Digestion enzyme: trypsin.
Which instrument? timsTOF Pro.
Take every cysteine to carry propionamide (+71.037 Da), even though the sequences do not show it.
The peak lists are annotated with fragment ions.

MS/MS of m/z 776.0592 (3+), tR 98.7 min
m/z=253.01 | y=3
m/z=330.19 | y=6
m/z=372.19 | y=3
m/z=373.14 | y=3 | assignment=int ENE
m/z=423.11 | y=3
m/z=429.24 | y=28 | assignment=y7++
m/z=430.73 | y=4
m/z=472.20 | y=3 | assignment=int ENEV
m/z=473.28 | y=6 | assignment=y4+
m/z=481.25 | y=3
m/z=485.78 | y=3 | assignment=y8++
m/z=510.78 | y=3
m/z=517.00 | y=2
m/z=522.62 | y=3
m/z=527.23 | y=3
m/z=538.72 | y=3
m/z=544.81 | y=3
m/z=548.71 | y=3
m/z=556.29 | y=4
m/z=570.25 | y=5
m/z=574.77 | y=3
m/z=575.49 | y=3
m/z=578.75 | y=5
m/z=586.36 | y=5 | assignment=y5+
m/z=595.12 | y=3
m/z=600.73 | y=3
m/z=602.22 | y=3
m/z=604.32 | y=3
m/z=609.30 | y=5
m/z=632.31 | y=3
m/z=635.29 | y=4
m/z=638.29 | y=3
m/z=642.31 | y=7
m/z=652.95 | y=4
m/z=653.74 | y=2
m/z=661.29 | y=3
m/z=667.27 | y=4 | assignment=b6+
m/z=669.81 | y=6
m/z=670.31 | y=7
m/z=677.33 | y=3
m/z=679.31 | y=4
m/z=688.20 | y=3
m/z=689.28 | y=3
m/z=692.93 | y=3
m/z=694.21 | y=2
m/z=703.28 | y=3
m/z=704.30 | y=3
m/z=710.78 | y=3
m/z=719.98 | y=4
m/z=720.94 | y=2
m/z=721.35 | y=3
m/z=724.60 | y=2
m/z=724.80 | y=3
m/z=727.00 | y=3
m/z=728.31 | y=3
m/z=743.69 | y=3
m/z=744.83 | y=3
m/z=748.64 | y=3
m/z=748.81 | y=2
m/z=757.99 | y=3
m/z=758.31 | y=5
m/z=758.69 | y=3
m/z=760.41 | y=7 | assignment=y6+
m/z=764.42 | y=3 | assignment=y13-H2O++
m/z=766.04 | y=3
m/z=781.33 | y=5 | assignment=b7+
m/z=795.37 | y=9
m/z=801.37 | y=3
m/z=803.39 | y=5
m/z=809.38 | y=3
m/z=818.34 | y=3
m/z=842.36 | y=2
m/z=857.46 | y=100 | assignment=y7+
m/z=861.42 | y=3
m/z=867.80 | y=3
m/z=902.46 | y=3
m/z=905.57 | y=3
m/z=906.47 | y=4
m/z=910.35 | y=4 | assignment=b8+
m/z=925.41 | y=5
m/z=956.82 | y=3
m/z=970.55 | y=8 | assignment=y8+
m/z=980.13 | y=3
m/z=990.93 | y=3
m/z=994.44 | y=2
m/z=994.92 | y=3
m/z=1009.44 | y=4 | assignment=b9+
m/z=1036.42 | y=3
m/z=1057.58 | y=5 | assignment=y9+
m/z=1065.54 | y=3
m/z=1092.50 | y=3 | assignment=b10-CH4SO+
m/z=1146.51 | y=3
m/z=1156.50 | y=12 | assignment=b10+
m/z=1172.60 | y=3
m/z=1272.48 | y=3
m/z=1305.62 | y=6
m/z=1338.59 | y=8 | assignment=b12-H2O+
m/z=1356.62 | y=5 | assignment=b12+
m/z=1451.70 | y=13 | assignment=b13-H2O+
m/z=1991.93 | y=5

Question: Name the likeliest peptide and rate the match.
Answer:
* GM[Oxidation]YGIENEVFLSLPCILNAR, probability 99%